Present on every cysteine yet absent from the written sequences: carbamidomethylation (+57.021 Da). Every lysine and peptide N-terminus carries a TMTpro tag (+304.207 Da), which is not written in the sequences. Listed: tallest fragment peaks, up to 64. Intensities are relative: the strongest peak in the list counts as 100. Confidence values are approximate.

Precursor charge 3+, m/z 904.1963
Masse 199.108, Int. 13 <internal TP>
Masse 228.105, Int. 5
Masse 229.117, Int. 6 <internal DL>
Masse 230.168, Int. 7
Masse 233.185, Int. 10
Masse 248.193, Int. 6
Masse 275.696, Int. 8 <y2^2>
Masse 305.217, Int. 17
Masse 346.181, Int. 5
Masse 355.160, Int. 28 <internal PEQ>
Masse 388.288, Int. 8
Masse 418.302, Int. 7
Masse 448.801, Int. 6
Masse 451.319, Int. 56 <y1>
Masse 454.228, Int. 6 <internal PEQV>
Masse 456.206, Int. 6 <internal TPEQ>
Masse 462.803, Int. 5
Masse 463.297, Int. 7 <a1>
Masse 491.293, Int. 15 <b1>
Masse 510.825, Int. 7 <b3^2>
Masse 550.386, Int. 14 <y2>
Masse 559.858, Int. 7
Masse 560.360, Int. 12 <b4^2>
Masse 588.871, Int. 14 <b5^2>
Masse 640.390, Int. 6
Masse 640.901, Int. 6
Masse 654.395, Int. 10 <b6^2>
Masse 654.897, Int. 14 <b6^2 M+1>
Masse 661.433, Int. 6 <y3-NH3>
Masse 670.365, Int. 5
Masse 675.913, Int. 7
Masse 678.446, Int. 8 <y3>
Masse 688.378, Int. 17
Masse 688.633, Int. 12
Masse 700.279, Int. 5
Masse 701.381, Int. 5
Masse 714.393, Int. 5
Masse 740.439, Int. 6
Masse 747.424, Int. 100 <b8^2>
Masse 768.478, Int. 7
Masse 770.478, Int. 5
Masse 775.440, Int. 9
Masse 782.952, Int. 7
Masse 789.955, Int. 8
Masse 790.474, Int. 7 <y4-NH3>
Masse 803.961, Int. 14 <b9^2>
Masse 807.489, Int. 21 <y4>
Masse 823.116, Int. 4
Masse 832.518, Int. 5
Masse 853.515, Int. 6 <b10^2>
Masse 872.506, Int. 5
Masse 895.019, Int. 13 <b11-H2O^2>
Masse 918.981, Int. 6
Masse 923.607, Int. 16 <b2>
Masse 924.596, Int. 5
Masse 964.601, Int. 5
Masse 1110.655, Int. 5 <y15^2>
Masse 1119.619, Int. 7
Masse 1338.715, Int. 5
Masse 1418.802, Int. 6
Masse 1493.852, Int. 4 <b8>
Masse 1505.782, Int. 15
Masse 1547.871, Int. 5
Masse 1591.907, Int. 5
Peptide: WKPVGMADLVTPEQVK
Reliability: very strong
Modifications: only the fixed ones
Chemical formula: C106[13C]21H207N23[15N]6O32S
Calculated mass: 2709.5709 Da
Precursor mass error: -1.4 ppm
Share of listed intensity explained: 62%
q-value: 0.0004
From protein: Auxilin (DNAJC6, O75061)
Observed mass: 2709.567 Da

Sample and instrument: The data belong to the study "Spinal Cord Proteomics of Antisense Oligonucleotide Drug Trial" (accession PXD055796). Sample organism: Homo sapiens. Experimental condition: run type: fraction series; material: spinal cord tissue; extract: high-pH reversed-phase peptide fraction; fraction: 28. Cleavage enzyme: trypsin. Mass spectrometer: Orbitrap Astral. Fragmentation method: HCD.